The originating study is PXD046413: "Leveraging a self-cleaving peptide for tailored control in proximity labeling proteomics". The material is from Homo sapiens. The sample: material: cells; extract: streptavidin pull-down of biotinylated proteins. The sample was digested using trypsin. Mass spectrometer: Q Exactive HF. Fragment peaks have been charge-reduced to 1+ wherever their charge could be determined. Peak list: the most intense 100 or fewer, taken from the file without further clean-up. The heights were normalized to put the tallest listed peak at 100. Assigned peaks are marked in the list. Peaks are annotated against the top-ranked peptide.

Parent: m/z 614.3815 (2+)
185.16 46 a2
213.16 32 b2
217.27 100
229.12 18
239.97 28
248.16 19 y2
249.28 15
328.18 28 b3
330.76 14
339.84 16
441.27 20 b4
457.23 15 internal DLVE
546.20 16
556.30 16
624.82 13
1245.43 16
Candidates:
#1 VLDLVEVLVTK: good, 90%
PTMs: none
Error: -0.1 ppm
Bonds covered: 4 of 10
From protein: Myb-binding protein 1A (MYBBP1A, Q9BQG0)
Residues: 828-838
Organism: Homo sapiens
Order taken from the database: V1-L2, V5-V9, T10-K11